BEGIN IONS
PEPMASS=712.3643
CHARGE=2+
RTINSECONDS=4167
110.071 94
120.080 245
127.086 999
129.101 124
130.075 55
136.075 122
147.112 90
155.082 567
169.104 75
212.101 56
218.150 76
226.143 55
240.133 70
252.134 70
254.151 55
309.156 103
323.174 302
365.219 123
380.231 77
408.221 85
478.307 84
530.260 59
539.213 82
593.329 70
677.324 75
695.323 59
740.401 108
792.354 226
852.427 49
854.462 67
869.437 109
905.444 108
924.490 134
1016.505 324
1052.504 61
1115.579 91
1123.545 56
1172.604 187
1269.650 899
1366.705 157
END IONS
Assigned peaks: 120.080 (imm. F) | 127.086 (a2) | 129.101 (y1-H2O) | 147.112 (y1) | 155.082 (b2) | 218.150 (y2) | 252.134 (b3) | 254.151 (PGV internal) | 309.156 (b4) | 365.219 (y3) | 380.231 (a5) | 408.221 (b5) | 478.307 (y4) | 530.260 (PGVFE internal) | 539.213 (FEFD internal) | 593.329 (y5) | 740.401 (y6) | 852.427 (y7-NH3) | 869.437 (y7) | 1016.505 (y8) | 1115.579 (y9) | 1172.604 (y10) | 1269.650 (y11) | 1366.705 (y12)
First choice: GPPGVFEFDIFAK - 99%
Modified residues: none
Error: -3.0 ppm
Neutral mass: 1422.714 Da
Peptide ends: one end was not made by the enzyme
Stretches of unproven order: none

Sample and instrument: Digestion of the proteins employed trypsin.